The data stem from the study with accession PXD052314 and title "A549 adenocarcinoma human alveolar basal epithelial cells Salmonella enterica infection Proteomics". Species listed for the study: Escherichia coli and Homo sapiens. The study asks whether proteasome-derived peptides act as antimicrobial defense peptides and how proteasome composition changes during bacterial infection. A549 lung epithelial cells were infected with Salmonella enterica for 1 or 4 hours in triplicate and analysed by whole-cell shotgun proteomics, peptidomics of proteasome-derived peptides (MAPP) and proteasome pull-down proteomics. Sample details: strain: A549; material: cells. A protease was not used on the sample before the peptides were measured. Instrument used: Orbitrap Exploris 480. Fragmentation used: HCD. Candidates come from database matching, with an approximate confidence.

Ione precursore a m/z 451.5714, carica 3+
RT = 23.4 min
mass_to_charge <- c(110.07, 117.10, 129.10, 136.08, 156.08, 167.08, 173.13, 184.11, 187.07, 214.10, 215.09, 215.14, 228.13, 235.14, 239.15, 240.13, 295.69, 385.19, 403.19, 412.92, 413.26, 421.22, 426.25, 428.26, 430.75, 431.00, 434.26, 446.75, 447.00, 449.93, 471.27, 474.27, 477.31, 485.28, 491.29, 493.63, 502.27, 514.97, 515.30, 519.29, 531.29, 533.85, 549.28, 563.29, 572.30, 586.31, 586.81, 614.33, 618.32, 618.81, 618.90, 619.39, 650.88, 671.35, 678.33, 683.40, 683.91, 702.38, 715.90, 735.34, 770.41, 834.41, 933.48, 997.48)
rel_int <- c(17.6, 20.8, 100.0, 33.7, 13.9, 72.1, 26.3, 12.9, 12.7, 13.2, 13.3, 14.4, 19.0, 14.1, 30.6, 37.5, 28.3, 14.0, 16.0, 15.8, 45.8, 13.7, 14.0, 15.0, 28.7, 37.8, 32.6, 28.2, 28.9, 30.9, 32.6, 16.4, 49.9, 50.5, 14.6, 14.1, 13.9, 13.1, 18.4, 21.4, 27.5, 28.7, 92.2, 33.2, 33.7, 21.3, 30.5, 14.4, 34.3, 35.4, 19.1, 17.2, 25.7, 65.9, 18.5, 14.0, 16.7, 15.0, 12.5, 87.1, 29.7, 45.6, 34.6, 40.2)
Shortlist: {"VQKYVGEGARM[+15.9949]V": "99%"}
Formula: C58H97N17O18S | Theoretical neutral mass: 1351.6918 Da | Precursor mass error: +0.4 ppm | Backbone bonds with an ion: 8 of 11 | Source protein: 26S proteasome regulatory subunit 7 (PSMC2, P35998) | Neutral mass: 1351.692 Da
Interpreted peaks: y3+ (421.22), y5+ (549.28), y6+ (678.33), y7+ (735.34), y8+ (834.41), y9+ (997.48), y10++ (563.29), b2+ (228.13), b4+ (519.29), b11++ (618.32), y4-CH4SO+ (428.26), y5-CH4SO+ (485.28), y6-CH4SO+ (614.33), y7-CH4SO+ (671.35), y8-CH4SO+ (770.41), y9-CH4SO+ (933.48), y10-CH4SO++ (531.29), y11-NH3++ (618.81), b4-NH3+ (502.27), a4+ (491.29), Y immonium (136.08)